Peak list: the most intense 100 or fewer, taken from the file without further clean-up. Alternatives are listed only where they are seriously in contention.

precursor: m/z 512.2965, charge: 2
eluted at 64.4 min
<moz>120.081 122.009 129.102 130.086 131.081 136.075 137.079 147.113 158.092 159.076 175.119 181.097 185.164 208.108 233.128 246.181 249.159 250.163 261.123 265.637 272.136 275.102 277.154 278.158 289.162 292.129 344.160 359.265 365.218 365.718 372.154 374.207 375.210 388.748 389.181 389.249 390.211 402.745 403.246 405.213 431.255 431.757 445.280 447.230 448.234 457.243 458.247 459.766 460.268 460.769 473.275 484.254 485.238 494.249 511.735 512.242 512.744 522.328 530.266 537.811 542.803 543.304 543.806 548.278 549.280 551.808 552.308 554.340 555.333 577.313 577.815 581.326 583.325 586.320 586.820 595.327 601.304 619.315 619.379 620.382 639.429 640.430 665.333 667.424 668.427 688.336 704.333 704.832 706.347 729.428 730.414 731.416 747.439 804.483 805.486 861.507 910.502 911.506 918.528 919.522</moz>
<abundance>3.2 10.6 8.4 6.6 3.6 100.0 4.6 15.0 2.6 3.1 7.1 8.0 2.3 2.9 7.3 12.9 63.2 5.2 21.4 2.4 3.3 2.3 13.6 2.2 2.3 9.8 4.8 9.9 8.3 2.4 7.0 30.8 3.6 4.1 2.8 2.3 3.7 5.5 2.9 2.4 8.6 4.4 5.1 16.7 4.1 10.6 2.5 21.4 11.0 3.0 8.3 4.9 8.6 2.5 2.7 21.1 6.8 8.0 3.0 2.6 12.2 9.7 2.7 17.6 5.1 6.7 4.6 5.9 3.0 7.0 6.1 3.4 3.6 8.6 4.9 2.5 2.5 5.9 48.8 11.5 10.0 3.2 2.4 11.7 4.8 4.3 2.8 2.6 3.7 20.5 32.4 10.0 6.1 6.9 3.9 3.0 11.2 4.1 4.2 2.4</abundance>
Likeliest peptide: LYQPYLVK 0.99
Modified residues: none | Mass error: -1.6 ppm | Matched intensity: 53% | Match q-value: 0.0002 | Measured neutral mass: 1022.578 Da | Residues the ladder does not order: none
Peak labels: y(1) 147.11; y(2) 246.18; y(3) 359.27; y(4) 522.33; y(5) 619.38; y(6) 747.44; y(7) 910.50; b(2) 277.15; b(3) 405.21; b(5) 665.33; y(1)-18 129.10; y(1)-17 130.09; y(6)-17 730.41; b(4)-18 484.25; b(4)-17 485.24; a(2) 249.16; internal PY-28 233.13; internal PY 261.12; internal YQ 292.13; internal PYL 374.21; internal YQP 389.18; internal PYLV 473.28; imm Y 136.08; imm Y 13C 137.08; a(2) 13C 250.16; b(2) 13C 278.16; internal PYL 13C 375.21; y(5) 13C 620.38; y(6)-17 13C 731.42; y(7) 13C 911.51
Probable second peptide in the scan: RVLGQLHGGPSSC(+45.99)SATGTNR (4+), giving y(1) 175.12; y(2) 289.16; y(3) 390.21; y(4) 447.23; y(5) 548.28; b(5) 554.34; y(6) 619.32; b(6) 667.42; y(7) 706.35; b(7) 804.48; b(8) 861.51; b(9) 918.53

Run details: Species sampled: Marchantia polymorpha. The protease here was trypsin. For these measurements the instrument was Orbitrap Exploris 480 and fragmentation was done by HCD.